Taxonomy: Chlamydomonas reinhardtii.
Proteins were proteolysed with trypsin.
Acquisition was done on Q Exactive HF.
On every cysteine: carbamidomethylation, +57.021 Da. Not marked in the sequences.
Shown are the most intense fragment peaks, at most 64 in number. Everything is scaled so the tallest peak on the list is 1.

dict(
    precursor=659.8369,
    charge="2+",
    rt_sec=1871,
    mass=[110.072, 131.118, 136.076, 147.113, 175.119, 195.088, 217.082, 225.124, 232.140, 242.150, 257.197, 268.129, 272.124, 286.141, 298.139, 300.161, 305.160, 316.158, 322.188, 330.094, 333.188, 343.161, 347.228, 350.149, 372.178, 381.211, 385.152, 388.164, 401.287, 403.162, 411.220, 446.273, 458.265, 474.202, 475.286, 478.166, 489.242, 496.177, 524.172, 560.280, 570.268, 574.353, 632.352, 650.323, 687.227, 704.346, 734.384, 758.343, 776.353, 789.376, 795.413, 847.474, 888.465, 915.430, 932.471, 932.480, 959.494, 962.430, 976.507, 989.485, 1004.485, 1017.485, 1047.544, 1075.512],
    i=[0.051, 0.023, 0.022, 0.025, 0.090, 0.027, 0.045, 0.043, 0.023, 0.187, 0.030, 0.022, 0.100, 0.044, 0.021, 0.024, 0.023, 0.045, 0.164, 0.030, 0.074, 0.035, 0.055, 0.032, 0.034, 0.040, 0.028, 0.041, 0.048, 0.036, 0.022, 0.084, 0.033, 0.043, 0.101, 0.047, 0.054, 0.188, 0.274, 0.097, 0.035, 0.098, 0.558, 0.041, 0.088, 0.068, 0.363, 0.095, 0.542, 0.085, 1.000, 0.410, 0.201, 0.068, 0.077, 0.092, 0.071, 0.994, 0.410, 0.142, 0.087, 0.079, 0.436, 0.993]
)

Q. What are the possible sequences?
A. GDVAELCVQSLK
Confidence in the match: high
Alternative assignments: nothing close

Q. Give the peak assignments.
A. 147.113 (y1) | 272.124 (b3) | 286.141 (internal DVA) | 343.161 (b4) | 347.228 (y3) | 385.152 (internal ELC-18) | 388.164 (internal CVQ) | 403.162 (internal ELC) | 458.265 (y4-17) | 474.202 (internal AELC) | 475.286 (y4) | 574.353 (y5) | 734.384 (y6) | 847.474 (y7) | 959.494 (y8-17) | 976.507 (y8) | 1047.544 (y9)

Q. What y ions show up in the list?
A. y1, y3, y4, y5, y6, y7, y8 and y9.

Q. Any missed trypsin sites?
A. There are none.

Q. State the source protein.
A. NAD(P)-binding domain-containing protein (CHLRE_06g279850v5, A0A2K3DPM9), residues 215 to 226.